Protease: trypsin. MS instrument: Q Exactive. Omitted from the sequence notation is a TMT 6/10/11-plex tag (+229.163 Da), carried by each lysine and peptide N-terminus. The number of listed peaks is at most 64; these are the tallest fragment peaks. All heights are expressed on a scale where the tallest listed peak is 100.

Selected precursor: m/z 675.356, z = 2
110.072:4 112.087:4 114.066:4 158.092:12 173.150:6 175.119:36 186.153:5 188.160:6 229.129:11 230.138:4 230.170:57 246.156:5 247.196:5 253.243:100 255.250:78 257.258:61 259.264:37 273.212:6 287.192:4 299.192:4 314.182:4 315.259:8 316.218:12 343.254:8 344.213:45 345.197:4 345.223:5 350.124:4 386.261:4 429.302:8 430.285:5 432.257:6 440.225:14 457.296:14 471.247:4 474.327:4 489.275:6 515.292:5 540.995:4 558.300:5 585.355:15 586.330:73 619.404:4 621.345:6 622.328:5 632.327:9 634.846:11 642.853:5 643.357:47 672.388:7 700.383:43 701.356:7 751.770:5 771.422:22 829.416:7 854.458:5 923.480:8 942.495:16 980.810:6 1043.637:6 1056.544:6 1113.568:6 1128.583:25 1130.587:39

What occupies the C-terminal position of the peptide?
R = arginine.

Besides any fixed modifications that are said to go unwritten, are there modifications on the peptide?
Yes (oxidation on M6).

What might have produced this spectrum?
NLQDAM[+15.9949]SVAR
Assignment confidence: 0.99

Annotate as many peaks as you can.
586.330 is y(6)-64 | 230.170 is tag ion | 643.357 is prec-64(2+) | 344.213 is b(1) | 700.383 is b(4) | 175.119 is y(1) | 771.422 is b(5) | 942.495 is y(9)-64 | 585.355 is b(3) | 457.296 is b(2) | 158.092 is y(1)-17 | 316.218 is a(1) | 229.129 is y(2)-17 | 429.302 is a(2) | 672.388 is a(4) | 701.356 is y(7)-64 | 829.416 is y(8)-64 | 432.257 is y(4) | 515.292 is y(5)-64 | 345.223 is y(3) | 854.458 is b(6)-64 | 246.156 is y(2) | 112.087 is imm. R-17